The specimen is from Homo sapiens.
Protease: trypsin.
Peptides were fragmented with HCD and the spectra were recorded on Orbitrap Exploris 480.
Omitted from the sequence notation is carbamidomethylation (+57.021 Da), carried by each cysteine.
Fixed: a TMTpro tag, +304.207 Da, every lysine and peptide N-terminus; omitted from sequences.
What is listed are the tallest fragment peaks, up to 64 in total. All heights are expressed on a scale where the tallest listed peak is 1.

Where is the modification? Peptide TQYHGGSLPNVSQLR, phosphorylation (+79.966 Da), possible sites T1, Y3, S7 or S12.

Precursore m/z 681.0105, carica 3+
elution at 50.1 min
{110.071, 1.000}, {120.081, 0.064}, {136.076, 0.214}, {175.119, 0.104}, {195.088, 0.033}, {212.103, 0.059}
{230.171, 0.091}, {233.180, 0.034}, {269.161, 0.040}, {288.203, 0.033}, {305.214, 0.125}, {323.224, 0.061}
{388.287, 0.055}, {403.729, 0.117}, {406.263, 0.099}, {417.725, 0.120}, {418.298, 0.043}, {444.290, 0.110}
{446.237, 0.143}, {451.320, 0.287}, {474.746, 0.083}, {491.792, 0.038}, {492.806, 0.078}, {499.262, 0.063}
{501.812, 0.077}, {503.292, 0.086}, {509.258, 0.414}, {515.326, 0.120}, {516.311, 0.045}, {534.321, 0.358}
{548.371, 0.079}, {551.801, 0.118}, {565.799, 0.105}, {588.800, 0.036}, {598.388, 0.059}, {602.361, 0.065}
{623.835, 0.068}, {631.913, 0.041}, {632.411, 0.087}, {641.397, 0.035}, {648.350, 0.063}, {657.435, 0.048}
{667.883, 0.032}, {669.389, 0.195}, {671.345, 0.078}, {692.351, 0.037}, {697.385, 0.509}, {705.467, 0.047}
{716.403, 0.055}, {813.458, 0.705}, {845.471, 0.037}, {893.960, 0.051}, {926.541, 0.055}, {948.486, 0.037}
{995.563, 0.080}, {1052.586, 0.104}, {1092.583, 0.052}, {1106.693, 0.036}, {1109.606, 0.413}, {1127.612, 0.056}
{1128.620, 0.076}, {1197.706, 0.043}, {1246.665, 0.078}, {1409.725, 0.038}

The modification is assigned to S7: TQYHGGS[+79.9663]LPNVSQLR. Take b(4)++ at 417.725, b(5)++ at 446.237 and b(3) at 697.385: this evidence fits S7 and not Y3. It is S7, and not S12, that fits y(4) at 503.292, y(5) at 602.361 and y(7) at 813.458. What is seen for b(5)++ at 446.237, b(2) at 534.321 and b(3) at 697.385 fits S7 and does not fit T1.

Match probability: 99%
Ions assigned:
  175.119 y(1)
  288.203 y(2)
  503.292 y(4)
  602.361 y(5)
  716.403 y(6)
  813.458 y(7)
  926.541 y(8)
  406.263 b(1)
  534.321 b(2)
  697.385 b(3)
  417.725 b(4)++
  446.237 b(5)++
  948.486 b(6)
  474.746 b(6)++
  995.563 y(9)-H3PO4
  1052.586 y(10)-H3PO4
  1109.606 y(11)-H3PO4
  1246.665 y(12)-H3PO4
  623.835 y(12)-H3PO4++
  1409.725 y(13)-H3PO4
  516.311 b(2)-H2O
  509.258 b(7)-H3PO4++
  565.799 b(8)-H3PO4++
  671.345 b(10)-H3PO4++
  669.389 a(3)
  648.350 precursor-H3PO4+++
  195.088 int HG
  212.103 int PN
  110.071 imm. H
  136.076 imm. Y
  305.214 cleaved tag